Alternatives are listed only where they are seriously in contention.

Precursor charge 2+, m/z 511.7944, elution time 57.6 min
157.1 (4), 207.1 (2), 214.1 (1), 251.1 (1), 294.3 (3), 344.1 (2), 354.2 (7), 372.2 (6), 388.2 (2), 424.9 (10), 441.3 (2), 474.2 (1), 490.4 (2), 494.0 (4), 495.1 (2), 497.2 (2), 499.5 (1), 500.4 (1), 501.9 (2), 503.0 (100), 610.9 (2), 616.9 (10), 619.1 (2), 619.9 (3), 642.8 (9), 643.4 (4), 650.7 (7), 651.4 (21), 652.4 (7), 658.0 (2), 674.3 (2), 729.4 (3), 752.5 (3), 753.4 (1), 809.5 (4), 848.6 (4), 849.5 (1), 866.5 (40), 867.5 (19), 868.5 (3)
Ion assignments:
294.3	y2 +FK
651.4	y5 +PLF
752.5	y6 +T
809.5	y7 +G
866.5	y8 +G
157.1	b2 +GV
372.2	b5 +GGT
729.4	b8 +PLF
424.9	y8-H2O 2+
354.2	b5-H2O
503.0	p-H2O 2+
652.4	y5 isotope
753.4	y6 isotope
867.5	y8 isotope
Possible sequences:
#1 GVGGTPLFFK | secure, 99%
Monoisotopic mass: 1021.5597 Da
Precursor error: +14.2 ppm
Explained intensity: 75%
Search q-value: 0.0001
Precursor neutral mass: 1021.574 Da

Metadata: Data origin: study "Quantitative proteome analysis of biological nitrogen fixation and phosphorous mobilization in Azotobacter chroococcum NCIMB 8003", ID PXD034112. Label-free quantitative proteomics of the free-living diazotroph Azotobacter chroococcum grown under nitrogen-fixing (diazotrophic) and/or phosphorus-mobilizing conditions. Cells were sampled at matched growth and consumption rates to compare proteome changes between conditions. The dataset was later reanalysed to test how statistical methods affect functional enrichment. Sample conditions: organism: Azotobacter chroococcum; strain: NCIMB 8003; material: cells. Proteins were proteolysed with trypsin. The mass spectrometer used was Orbitrap Fusion, with CID as the fragmentation method. Fragment tolerance: 0.5 m/z.